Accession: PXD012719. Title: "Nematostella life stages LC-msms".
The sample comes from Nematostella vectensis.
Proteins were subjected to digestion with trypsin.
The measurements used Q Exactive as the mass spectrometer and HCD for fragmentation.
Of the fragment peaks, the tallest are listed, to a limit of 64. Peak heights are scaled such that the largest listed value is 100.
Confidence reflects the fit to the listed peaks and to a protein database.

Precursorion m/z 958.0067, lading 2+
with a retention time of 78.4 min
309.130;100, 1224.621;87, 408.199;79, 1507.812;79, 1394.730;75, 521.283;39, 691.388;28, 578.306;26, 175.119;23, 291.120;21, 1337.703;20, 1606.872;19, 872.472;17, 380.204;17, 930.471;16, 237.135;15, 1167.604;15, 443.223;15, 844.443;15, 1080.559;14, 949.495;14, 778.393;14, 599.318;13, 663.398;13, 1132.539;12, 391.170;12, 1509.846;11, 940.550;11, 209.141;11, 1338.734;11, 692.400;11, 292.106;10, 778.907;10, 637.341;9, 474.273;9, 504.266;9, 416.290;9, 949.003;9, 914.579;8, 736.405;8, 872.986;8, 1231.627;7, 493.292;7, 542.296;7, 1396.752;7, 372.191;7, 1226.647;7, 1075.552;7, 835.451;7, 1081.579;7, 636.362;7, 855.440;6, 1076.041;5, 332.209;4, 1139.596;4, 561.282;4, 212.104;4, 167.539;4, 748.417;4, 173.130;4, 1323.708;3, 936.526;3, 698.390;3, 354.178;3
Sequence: NGHVLGIGSGSTVVYAVER
ID confidence: 0.99
PTMs: none
Elemental formula: C83H135N25O27
Calculated monoisotopic mass: 1913.9959 Da
Intensity explained: 76%
Cleavages seen: 14 of 18
Protein: Ribose-5-phosphate isomerase (NEMVEDRAFT_v1g247895, A7SX61)
Location: 19-37
Residues the ladder does not order: N1-G2, G10-S11, A16-E18
Fragment matches:
y1 175.12
y4 474.27
y5 637.34
y6 736.41
y8 936.53
y11 1167.60
y12 1224.62
y13 1337.70
y14 1394.73
y15 1507.81
y16 1606.87
y17^2 872.47
b3 309.13
b4 408.20
b5 521.28
b6 578.31
b7 691.39
b8 748.42
b9 835.45
b12 1080.56
b3-H2O 291.12
b3-NH3 292.11
b4-NH3 391.17
b5-NH3 504.27
b6-NH3 561.28
a4 380.20
a5 493.29
a7 663.40
p-H2O^2 949.00
p-NH3^2 949.50
internal HV-CO 209.14
internal HV 237.14